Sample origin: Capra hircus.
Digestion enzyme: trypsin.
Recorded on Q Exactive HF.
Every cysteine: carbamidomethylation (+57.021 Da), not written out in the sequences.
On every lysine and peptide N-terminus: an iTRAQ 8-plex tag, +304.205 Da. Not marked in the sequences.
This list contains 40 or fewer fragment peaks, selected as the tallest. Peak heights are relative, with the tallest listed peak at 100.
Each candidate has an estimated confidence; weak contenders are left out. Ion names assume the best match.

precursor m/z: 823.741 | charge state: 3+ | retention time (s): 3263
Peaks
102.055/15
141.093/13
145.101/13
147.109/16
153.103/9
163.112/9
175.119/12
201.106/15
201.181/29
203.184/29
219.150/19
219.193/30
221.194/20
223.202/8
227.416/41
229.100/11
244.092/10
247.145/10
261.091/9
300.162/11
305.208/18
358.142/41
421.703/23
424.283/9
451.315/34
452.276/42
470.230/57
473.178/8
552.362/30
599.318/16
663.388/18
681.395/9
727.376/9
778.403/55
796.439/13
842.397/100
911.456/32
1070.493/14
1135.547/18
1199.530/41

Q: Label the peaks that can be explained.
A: 451.315 y1 +K, 552.362 y2 +T, 681.395 y3 +E, 796.439 y4 +D, 911.456 y5 +D, 452.276 b1 +F, 599.318 b2 +M[Oxidation], 727.376 b3 +Q, 842.397 b4 +D, 1070.493 b6 +PM, 1199.530 b7 +E, 663.388 y3-H2O, 778.403 b4-CH4SO, 424.283 a1, 201.106 int(PM-CO), 229.100 int(PM), 244.092 int(QD), 261.091 int(ME), 358.142 int(PME), 102.055 imm. E, 305.208 intact tag

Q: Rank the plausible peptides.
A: FM[Oxidation]QDPMEIFVDDETK (99%)

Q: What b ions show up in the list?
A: b1, b2, b3, b4, b6 and b7.

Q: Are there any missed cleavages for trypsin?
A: It has none.

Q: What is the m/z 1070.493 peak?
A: At m/z 1070.493 the ion is b6, which denotes the first 6 residues (FMQDPM), charge 1+.